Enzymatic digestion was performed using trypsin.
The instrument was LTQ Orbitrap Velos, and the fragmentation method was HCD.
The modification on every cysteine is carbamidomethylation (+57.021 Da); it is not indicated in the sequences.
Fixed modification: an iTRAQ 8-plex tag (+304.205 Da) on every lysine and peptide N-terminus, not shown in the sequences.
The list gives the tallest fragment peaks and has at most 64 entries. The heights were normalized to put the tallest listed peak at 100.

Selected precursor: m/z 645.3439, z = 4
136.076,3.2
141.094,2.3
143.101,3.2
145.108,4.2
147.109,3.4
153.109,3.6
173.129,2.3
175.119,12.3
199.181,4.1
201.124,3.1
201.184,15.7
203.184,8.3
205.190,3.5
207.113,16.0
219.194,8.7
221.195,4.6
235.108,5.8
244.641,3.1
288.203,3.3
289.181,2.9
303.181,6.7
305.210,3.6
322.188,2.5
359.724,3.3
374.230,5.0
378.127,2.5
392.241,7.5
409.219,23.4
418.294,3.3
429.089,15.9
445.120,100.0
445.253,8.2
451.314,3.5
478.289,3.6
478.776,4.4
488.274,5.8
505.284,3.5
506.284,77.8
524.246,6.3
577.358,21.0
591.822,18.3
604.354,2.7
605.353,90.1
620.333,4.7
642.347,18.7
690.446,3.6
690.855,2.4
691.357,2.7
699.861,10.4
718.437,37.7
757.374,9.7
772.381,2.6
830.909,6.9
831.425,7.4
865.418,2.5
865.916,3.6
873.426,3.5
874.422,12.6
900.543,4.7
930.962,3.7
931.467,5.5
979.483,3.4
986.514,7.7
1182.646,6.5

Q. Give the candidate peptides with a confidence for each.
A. SNVLLSFDDTPEKDSFR, probability 0.99

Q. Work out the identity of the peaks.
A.
175.12 → y1
322.19 → y2
409.22 → y3
524.25 → y4
478.78 → y5++
1182.65 → y7
591.82 → y7++
642.35 → y8++
699.86 → y9++
757.37 → y10++
830.91 → y11++
874.42 → y12++
930.96 → y13++
392.24 → b1
506.28 → b2
605.35 → b3
718.44 → b4
690.86 → y9-H2O++
691.36 → y9-NH3++
865.42 → y12-H2O++
865.92 → y12-NH3++
488.27 → b2-H2O
900.54 → b6-H2O
478.29 → a2
577.36 → a3
690.45 → a4
173.13 → int LS-CO
201.12 → int LS
207.11 → int SF-CO
235.11 → int SF
378.13 → int FDD
305.21 → cleaved tag
831.43 → y11++ 13C
931.47 → y13++ 13C